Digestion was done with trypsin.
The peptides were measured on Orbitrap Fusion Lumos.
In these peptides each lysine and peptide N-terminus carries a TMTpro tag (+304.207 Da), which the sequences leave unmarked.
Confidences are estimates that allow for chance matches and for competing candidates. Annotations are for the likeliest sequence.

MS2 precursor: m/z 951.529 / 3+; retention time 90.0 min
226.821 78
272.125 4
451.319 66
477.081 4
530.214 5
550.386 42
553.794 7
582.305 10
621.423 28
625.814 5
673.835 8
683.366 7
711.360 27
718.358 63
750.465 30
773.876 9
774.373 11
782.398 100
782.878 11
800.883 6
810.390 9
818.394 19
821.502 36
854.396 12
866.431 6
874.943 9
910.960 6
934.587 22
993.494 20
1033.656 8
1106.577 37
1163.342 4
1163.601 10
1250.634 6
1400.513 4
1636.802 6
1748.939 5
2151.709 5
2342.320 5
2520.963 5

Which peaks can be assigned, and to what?
451.319,y1 +K
550.386,y2 +V
621.423,y3 +A
750.465,y4 +E
821.502,y5 +A
934.587,y6 +I
1033.656,y7 +V
711.360,b4
782.398,b5 +A
993.494,b7 +PN
1106.577,b8 +L
1163.601,b9 +G
1250.634,b10 +S
683.366,a4
272.125,AEA internal

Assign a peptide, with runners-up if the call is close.
EGGYAPNLGSNAEALAVIAEAVK
Confidence: 99%

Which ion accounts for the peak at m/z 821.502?
It is y5 at m/z 821.502: the last 5 residues (AEAVK), charge 1+.